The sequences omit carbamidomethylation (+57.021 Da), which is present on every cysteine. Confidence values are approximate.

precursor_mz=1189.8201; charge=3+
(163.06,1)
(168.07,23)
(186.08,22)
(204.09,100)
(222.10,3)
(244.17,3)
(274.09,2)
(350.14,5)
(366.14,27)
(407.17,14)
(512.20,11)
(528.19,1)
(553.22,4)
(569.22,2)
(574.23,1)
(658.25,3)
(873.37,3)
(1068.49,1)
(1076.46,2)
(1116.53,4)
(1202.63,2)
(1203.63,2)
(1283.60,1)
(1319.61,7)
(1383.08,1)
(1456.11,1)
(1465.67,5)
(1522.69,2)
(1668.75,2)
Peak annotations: 168.07 [HexNAc-2H2O] | 186.08 [HexNAc-H2O] | 204.09 [HexNAc] | 244.17 [y2] | 274.09 [NeuAc-H2O] | 366.14 [HexHexNAc] | 512.20 [HexHexNAcFuc] | 528.19 [Hex2HexNAc] | 574.23 [b5] | 873.37 [b8] | 1116.53 [Y0] | 1319.61 [Y1] | 1465.67 [Y1+Fuc] | 1522.69 [Y2] | 1668.75 [Y2+Fuc]
Putative peptide: NECGILADPK, glycosylated (about 2450 Da of glycan, composition uncertain), taking the precursor as the M+1 isotope peak
Assignment confidence: 90%

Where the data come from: Proteins were subjected to digestion with trypsin. Precursors were fragmented using HCD.